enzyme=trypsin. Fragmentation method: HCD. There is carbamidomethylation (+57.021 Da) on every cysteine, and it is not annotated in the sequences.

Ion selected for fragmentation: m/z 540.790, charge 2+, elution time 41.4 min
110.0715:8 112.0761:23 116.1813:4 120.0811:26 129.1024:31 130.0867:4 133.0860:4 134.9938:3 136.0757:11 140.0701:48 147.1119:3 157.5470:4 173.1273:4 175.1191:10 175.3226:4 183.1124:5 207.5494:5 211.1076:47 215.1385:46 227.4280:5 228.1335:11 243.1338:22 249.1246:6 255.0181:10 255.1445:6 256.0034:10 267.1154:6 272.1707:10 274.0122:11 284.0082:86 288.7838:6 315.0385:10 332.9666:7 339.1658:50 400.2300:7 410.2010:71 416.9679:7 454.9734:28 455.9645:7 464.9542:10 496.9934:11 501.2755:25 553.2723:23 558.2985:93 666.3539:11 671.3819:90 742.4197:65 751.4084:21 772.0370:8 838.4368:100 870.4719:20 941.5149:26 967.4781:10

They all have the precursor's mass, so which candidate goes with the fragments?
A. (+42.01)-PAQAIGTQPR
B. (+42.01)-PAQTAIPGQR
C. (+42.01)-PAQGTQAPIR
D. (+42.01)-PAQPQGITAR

Chosen: A ((+42.01)-PAQAIGTQPR). Ion matches (b and y): 13 for A, 7 for B, 7 for C and 7 for D.

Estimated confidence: 99%
Identified fragments: 112.08 -> a1, 140.07 -> b1, 175.12 -> y1, 183.11 -> a2, 211.11 -> b2, 255.14 -> y2-NH3, 272.17 -> y2, 339.17 -> b3, 400.23 -> y3, 410.20 -> b4, 501.28 -> y4, 558.30 -> y5, 671.38 -> y6, 742.42 -> y7, 870.47 -> y8, 941.51 -> y9